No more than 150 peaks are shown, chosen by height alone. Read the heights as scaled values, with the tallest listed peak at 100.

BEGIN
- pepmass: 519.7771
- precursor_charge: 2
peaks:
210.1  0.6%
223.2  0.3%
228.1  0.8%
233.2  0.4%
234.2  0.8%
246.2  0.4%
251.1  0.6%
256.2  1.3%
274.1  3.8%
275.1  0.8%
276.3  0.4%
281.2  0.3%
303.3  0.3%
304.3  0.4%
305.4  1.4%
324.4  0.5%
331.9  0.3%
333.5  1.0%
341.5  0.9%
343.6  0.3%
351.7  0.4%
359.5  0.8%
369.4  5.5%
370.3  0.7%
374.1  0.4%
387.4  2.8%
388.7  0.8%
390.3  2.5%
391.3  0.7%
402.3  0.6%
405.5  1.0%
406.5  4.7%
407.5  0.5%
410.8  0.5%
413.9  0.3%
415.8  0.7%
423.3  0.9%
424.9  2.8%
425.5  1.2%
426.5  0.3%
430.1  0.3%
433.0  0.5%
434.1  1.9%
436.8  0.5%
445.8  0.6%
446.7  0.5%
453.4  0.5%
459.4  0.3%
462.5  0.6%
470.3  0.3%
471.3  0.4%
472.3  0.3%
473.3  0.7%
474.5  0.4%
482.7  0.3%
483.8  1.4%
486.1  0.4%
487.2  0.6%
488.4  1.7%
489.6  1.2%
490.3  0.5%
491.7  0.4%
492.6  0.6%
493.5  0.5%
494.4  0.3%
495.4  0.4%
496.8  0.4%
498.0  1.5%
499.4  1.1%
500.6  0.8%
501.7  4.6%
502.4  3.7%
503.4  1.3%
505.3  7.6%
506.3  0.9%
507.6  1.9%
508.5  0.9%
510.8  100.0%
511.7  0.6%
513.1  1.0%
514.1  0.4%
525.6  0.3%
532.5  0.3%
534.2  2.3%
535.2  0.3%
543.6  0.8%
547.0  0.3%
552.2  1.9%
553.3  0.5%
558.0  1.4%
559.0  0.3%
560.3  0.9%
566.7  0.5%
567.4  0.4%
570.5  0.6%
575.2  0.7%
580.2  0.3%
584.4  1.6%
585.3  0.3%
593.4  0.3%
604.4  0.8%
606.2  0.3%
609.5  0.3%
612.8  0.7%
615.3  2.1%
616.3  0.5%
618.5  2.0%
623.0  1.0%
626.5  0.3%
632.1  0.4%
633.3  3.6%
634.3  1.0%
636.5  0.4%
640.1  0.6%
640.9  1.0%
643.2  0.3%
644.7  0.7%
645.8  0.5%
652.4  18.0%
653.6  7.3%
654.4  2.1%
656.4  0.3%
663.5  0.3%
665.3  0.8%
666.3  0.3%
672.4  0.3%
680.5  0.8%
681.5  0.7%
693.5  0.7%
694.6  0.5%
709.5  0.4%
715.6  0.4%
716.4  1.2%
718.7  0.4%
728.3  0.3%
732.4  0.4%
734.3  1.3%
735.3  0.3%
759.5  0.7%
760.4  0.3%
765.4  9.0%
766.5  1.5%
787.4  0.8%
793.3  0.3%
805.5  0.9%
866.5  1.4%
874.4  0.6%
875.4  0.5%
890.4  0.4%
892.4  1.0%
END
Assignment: DGTLFVTASK
Certainty: secure, 99%
Mods: none
Formula: C46H75N11O16
Precursor mass error: +0.3 ppm
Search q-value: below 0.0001
Species: Bemisia tabaci
Precursor neutral mass: 1037.540 Da
Order taken from the database: D1-T3, T7-K10
Interpreted peaks: 274.1 = b_3, 387.4 = b_4, 424.9 = y_8-H2O²⁺, 505.3 = y_5, 506.3 = y_5 M+1, 510.8 = precursor-H2O²⁺, 534.2 = b_5, 535.2 = b_5 M+1, 615.3 = b_6-H2O, 616.3 = b_6-H2O M+1, 633.3 = b_6, 634.3 = b_6 M+1, 652.4 = y_6, 765.4 = y_7, 766.5 = y_7 M+1

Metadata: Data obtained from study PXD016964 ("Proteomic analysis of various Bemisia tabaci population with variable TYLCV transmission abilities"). The biological source of the sample is Bemisia tabaci. The sample: material: whole adult insects; medium: cotton seedlings. Proteins were digested with trypsin. Note that the instrument was LTQ Orbitrap Velos. Fragment tolerance: 0.5 m/z.